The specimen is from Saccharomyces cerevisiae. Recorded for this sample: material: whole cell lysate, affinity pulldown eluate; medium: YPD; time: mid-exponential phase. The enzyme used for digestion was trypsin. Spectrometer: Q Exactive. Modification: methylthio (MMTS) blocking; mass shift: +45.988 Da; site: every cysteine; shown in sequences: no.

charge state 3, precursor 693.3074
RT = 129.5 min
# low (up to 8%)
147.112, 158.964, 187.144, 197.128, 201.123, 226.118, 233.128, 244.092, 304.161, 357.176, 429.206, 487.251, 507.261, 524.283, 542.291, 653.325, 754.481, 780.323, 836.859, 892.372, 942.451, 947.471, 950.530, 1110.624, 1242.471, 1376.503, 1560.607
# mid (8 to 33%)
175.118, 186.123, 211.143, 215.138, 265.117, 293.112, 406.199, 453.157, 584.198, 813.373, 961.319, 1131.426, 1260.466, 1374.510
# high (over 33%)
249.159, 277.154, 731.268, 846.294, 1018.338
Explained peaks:
175.12  y1
186.12  GK internal
244.09  NE internal
249.16  a2
265.12  YE-CO internal
277.15  b2
293.11  YE internal
304.16  y2
357.18  NEL internal
406.20  b3
429.21  GKNE internal
453.16  y3
584.20  y4
731.27  y5
780.32  y13(2+)
813.37  b14(2+)
836.86  y14(2+)
846.29  y6
892.37  y15-H2O(2+)
961.32  y7
1018.34  y8
1131.43  y9
1260.47  y10
1374.51  y11
Possible peptides:
- IYEIGKNELGDDFMCER (almost certain)
Mods: only the fixed ones; Theoretical neutral mass: 2076.8955 Da; Matched intensity: 81%; Backbone bonds with an ion: 14 of 16; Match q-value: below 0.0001; Source protein: Mitofusin FZO1 (FZO1, P38297); Species: Saccharomyces cerevisiae; Order not shown by the fragments: I1-Y2, G5-K6